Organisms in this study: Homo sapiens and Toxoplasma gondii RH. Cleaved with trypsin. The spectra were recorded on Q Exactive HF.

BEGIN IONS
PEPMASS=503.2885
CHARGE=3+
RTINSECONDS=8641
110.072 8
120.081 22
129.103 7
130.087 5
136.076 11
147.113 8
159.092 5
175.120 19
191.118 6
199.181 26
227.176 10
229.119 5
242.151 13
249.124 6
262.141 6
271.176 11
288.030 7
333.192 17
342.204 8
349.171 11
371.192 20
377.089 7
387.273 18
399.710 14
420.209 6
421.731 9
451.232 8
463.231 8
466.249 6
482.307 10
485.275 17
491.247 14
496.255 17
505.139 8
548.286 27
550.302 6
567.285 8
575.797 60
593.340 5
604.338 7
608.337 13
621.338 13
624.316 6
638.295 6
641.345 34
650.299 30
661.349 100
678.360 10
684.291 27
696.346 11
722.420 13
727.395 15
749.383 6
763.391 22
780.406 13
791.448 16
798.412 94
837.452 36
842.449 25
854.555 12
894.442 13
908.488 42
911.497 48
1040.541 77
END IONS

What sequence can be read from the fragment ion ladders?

The neutral mass is 1506.844 Da for the 3+ precursor at m/z 503.2885.

In the y series, reading runs from the C-terminus and begins at water plus a proton (19.018):
y1 147.113: +128.095 = K
y2 262.141: +115.028 = D
y3 349.171: +87.030 = S
y4 420.209: +71.038 = A
y5 491.247: +71.038 = A
y6 604.338: +113.091 = L/I
y7 661.349: +57.011 = G
y8 798.412: +137.063 = H
y9 911.497: +113.085 = L/I
y10 1040.541: +129.044 = E
From the final y ion to the full peptide (MH+): 467.31 = an unresolved gap

The steps fix <467.31>ELHGLAASDK, where a mass stands for residues that they leave open. Mass does not tell L from I, so L stands for either.

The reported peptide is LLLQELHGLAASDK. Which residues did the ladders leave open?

Gap 467.31 -> LLLQ (467.311)
The peptide's calculated mass is 1506.841 Da.

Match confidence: 99%
Ion assignments: immonium H (110.072), y(1)-18 (129.103), y(1)-17 (130.087), y(1) (147.113), a(2) (199.181), b(2) (227.176), internal LQ (242.151), y(2) (262.141), y(3) (349.171), internal LQE (371.192), y(8)^2 (399.710), y(4) (420.209), y(5) (491.247), y(11)-18^2 (575.797), y(6) (604.338), y(12)^2 (641.345), y(7) (661.349), y(8)-18 (780.406), y(8) (798.412), y(9) (911.497), y(10) (1040.541)